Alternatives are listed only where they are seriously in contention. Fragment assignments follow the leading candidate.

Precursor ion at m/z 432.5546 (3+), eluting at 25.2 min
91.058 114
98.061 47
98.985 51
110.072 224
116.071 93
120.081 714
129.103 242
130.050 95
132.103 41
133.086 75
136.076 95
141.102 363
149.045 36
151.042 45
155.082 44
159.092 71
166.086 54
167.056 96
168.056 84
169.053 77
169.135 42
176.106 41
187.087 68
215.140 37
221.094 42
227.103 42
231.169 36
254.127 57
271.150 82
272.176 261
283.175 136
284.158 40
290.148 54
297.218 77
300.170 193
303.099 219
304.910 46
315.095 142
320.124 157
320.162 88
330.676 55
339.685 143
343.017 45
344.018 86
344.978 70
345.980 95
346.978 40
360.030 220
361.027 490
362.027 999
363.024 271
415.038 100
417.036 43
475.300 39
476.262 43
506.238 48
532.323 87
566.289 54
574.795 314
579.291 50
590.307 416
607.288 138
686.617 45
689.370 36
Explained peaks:
166.086 → y1 +F
320.162 → y3 +PG
476.262 → y4 +R
590.307 → y5 +N
689.370 → y6 +V
574.795 → y10^2+
506.238 → b4
607.288 → b5 +T
579.291 → a5
120.081 → immonium F
Rank 1: FSRDTVNRPGF, near certain, 99%
Modifications: none
Elemental formula: C57H86N18O17
Calculated mass: 1294.6418 Da
Error: +0.1 ppm
Explained intensity: 23%
Taxon: Hermetia illucens
Neutral mass: 1294.642 Da
Residues the ladder does not order: S2-D4, P9-G10

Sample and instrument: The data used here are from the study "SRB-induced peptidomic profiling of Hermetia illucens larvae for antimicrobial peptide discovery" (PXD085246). The sample was taken from Hermetia illucens. Experimental condition: material: whole larvae; time: fifth-instar larvae, 24 h after challenge; treatment: untreated control; extract: 8 M urea lysate, ultrafiltration filtrate (peptides). The spectra come from peptides that were not subjected to protease digestion. Recorded with HCD fragmentation (instrument: Q Exactive HF-X).